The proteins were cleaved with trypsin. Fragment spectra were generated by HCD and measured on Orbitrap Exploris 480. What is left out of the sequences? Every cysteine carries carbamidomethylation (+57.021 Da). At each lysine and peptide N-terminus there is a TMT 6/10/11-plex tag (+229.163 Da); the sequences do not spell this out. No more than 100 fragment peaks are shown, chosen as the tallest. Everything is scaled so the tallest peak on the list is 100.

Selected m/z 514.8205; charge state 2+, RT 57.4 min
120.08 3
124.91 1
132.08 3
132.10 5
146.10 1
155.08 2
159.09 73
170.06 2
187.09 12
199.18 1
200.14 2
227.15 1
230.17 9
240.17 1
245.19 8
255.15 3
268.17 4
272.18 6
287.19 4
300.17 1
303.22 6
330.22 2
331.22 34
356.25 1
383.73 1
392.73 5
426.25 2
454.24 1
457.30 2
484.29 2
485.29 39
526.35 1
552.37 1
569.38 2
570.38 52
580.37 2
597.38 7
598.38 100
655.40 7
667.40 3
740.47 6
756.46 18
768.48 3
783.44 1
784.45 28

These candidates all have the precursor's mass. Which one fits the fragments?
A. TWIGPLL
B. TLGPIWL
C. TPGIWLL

It is C, TPGIWLL. The b and y ions that match come to 4 for A, 3 for B and 6 for C.

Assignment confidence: highly likely, 95%
Assignments: {"y1": 132.10, "int. PG": 155.08, "Imm-W": 159.09, "intact tag": 230.17, "y2": 245.19, "int. PGI": 268.17, "int. IW-CO": 272.18, "int. IW": 300.17, "a1": 303.22, "b1": 331.22, "int. PGIW": 454.24, "a3": 457.30, "b3": 485.29, "a4": 570.38, "b4-H2O": 580.37, "b4": 598.38, "a5": 756.46, "b5": 784.45}